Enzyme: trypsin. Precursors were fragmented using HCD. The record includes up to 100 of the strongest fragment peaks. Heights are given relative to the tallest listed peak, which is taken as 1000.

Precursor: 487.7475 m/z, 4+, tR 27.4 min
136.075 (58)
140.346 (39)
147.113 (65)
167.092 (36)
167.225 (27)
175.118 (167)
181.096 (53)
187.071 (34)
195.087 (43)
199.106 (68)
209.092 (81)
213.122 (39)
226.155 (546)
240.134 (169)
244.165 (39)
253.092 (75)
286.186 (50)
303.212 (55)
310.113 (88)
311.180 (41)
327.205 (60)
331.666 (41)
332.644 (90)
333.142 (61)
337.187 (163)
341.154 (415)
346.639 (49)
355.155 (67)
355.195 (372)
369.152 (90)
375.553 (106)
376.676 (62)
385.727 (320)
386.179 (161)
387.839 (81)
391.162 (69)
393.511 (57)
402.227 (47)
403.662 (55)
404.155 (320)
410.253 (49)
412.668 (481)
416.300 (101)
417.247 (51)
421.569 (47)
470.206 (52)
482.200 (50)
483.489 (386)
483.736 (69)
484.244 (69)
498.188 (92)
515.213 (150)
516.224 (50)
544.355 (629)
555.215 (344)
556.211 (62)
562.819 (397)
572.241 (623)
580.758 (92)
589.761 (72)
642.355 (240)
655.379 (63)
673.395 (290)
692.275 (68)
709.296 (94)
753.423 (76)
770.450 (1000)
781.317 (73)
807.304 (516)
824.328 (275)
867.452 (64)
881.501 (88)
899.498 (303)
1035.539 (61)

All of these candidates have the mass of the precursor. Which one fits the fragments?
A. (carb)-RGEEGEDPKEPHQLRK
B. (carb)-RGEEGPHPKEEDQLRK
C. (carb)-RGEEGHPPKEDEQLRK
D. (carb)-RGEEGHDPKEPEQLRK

D

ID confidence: almost certain, 99%
Annotation: y1 = 147.113 | y2 = 303.212 | y3 = 416.300 | y4 = 544.355 | y5 = 673.395 | y6 = 770.450 | y6++ = 385.727 | y7 = 899.498 | y9++ = 562.819 | y9+++ = 375.553 | b3 = 386.179 | b4 = 515.213 | b5 = 572.241 | b6 = 709.296 | b6++ = 355.155 | b7 = 824.328 | b7++ = 412.668 | b10++ = 589.761 | b10+++ = 393.511 | y2-NH3 = 286.186 | y5-H2O = 655.379 | y6-NH3 = 753.423 | y7-H2O = 881.501 | b3-NH3 = 369.152 | b4-NH3 = 498.188 | b5-NH3 = 555.215 | b6-NH3 = 692.275 | b6-NH3++ = 346.639 | b7-NH3 = 807.304 | b7-H2O++ = 403.662 | b7-NH3++ = 404.155 | b10-H2O++ = 580.758 | p-NH3++++ = 483.489 | internal GH-CO = 167.092 | internal GE = 187.071 | internal GH = 195.087 | internal PK = 226.155 | internal HD = 253.092 | internal GHD = 310.113 | internal PKE-H2O = 337.187 | internal PKE = 355.195 | p-NH3++++ isotope = 483.736